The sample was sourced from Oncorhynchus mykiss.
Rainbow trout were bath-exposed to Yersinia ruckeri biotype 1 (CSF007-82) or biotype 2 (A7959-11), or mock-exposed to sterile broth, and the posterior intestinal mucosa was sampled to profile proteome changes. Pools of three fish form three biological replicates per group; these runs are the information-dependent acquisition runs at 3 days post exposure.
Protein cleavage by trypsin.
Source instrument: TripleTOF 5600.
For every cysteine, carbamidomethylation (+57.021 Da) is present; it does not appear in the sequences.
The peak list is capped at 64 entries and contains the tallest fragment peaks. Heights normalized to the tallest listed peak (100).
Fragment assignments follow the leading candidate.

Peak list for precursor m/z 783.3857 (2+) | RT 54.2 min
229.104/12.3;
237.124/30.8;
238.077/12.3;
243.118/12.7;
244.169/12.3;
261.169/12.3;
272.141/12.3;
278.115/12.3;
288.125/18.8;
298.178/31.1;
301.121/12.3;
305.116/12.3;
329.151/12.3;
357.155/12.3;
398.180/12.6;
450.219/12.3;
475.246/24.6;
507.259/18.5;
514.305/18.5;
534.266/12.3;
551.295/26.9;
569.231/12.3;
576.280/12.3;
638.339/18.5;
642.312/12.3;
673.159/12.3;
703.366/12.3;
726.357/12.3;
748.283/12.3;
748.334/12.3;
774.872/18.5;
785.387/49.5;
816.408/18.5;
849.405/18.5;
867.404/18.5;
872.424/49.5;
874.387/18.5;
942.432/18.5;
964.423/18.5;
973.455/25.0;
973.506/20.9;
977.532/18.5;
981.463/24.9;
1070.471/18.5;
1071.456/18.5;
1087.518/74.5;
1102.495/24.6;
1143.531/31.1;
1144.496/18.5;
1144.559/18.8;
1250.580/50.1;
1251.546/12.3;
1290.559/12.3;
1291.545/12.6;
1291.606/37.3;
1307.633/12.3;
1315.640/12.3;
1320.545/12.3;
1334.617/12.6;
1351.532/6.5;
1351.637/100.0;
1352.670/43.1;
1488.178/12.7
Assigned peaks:
* 298.178 = b3-H2O
* 534.266 = y4-NH3
* 551.295 = y4
* 774.872 = precursor-NH3++
* 785.387 = y6
* 872.424 = y7
* 1087.518 = y9
* 1250.580 = y10
* 1334.617 = y11-NH3
* 1351.637 = y11
Proposed sequence: TITYNTSFSTQFR (99%)
Mods: none
Formula: C70H104N18O23
Calculated monoisotopic mass: 1564.7522 Da
Explained intensity: 32%
Backbone bonds with an ion: 6 of 12
Stretches of unproven order: T1-I2, N5-T6, F8-S9, T10-R13